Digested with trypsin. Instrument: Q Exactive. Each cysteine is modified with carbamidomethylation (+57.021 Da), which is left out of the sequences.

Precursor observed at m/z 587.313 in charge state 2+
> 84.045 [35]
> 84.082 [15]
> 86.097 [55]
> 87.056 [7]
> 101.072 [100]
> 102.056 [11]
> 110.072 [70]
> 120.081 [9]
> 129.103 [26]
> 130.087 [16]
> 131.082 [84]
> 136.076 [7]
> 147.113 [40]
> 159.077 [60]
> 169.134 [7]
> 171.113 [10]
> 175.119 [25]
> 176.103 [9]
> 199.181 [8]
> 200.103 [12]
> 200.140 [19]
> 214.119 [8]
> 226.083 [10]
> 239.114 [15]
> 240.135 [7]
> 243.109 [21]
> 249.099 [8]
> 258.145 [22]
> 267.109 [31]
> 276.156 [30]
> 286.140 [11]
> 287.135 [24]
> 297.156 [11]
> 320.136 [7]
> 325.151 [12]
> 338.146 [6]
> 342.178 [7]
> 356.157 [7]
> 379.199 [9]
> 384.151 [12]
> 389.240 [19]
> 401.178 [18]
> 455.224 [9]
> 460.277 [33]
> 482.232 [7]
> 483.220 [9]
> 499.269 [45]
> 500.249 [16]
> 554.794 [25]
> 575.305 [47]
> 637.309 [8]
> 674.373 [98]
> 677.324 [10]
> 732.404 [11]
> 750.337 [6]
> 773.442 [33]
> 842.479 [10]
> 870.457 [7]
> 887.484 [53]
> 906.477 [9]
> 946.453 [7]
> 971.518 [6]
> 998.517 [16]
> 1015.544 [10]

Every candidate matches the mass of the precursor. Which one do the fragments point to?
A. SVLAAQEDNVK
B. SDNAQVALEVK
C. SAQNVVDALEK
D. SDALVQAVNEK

The peptide is SAQNVVDALEK (C).

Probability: 0.99
Fragment ions: imm. Q 101.072, y6+ 674.373, a2+ 131.082, b2+ 159.077, imm. L/I 86.097, y8+ 887.484, y5+ 575.305, y9-H2O++ 499.269, y1+ 147.113, imm. E-H2O 84.045, y7+ 773.442, y4+ 460.277, y2+ 276.156, y1-H2O+ 129.103, b3+ 287.135, y2-H2O+ 258.145, int(QN) 243.109, y3+ 389.240, b4+ 401.178, y9-NH3+ 998.517, y1-NH3+ 130.087, b5+ 500.249, imm. K-NH3 84.082, b4-NH3+ 384.151, int(AQ) 200.103, imm. E 102.056, int(VDA) 286.140, y9+ 1015.544, b5-NH3+ 483.220, int(NV) 214.119, y8-NH3+ 870.457, imm. N 87.056, b5-H2O+ 482.232, int(QNV) 342.178